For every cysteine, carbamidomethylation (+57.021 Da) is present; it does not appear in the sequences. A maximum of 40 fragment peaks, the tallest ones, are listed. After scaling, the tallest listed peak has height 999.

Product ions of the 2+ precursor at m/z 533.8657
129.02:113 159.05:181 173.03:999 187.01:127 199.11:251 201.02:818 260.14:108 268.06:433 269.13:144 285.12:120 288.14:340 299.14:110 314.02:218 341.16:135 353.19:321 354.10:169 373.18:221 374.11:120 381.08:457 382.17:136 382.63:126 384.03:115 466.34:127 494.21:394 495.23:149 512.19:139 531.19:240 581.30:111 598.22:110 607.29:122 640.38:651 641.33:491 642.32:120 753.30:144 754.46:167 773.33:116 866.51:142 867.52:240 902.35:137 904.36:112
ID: SILLPAVIIK, probability 99%
Modifications: none
Elemental formula: C52H95N11O12
Precursor mass error: +0.6 ppm
Backbone bonds with an ion: 5 of 9
Organism: Trichodesmium erythraeum
What each peak is:
- 129.02: y1-H2O
- 173.03: a2
- 201.02: b2
- 260.14: y2
- 314.02: b3
- 373.18: y3
- 640.38: y6
- 753.30: y7
- 866.51: y8

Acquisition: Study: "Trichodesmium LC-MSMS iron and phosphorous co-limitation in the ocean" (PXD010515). Taxonomy: Trichodesmium erythraeum IMS101. Conditions of this sample: strain: IMS101. Peptides were generated by digestion with trypsin. Instrument used: Orbitrap Fusion. Fragment tolerance: 0.5 m/z.